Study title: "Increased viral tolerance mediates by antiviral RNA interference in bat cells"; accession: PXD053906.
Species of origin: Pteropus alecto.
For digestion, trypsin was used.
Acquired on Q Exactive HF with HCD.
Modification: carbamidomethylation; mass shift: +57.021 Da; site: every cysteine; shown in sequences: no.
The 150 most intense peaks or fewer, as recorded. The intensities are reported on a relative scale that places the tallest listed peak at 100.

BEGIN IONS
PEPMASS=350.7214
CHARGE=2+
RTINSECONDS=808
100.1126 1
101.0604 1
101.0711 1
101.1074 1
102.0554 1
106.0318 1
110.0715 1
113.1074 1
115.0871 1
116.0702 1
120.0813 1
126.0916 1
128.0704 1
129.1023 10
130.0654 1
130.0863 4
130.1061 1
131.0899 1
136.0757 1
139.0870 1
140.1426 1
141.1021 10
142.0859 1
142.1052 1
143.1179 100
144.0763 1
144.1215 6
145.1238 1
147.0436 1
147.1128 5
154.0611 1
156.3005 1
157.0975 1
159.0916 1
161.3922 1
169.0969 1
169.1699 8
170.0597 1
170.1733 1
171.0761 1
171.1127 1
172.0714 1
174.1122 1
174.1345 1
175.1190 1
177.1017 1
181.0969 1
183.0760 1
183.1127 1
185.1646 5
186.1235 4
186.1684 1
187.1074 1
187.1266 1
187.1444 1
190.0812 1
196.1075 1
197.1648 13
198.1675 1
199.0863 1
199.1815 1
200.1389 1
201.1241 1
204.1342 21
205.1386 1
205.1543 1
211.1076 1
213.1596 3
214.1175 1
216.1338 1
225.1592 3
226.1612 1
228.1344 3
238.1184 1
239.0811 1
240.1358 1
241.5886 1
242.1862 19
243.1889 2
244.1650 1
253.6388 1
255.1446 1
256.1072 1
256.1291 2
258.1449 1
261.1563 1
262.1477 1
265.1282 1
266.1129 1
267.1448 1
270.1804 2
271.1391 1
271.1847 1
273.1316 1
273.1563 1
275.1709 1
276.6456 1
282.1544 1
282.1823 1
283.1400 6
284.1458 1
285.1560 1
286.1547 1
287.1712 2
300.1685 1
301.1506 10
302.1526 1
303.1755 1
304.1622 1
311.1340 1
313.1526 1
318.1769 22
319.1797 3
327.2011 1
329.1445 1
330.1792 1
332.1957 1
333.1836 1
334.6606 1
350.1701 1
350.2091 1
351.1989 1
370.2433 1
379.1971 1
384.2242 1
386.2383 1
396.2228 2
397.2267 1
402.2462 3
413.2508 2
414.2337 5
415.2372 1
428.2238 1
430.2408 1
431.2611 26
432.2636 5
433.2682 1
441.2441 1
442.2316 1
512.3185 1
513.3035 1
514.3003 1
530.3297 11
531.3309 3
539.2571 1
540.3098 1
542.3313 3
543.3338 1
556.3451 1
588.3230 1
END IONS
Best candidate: GLVNGLK (low)
Precursor neutral mass: 699.428 Da
Matched peaks: 101.1074 immonium K; 129.1023 y1-18; 130.0863 y1-17; 130.1061 y1-18 iso1; 131.0899 y1-17 iso1; 143.1179 a2; 144.0763 internal NG-28; 144.1215 a2 iso1; 145.1238 a2 iso2; 147.1128 y1; 171.1127 b2; 172.0714 internal NG; 185.1646 internal LV-28; 186.1235 internal VN-28; 186.1684 internal LV-28 iso1; 187.1266 internal VN-28 iso1; 213.1596 internal LV; 214.1175 internal VN; 216.1338 y4^2; 242.1862 a3; 243.1889 a3 iso1; 270.1804 b3; 271.1391 internal VNG; 271.1847 b3 iso1; 285.1560 internal NGL; 327.2011 internal LVN; 384.2242 b4; 413.2508 y4-18; 414.2337 y4-17; 415.2372 y4-17 iso1; 431.2611 y4; 432.2636 y4 iso1; 433.2682 y4 iso2; 441.2441 b5; 513.3035 y5-17; 530.3297 y5; 531.3309 y5 iso1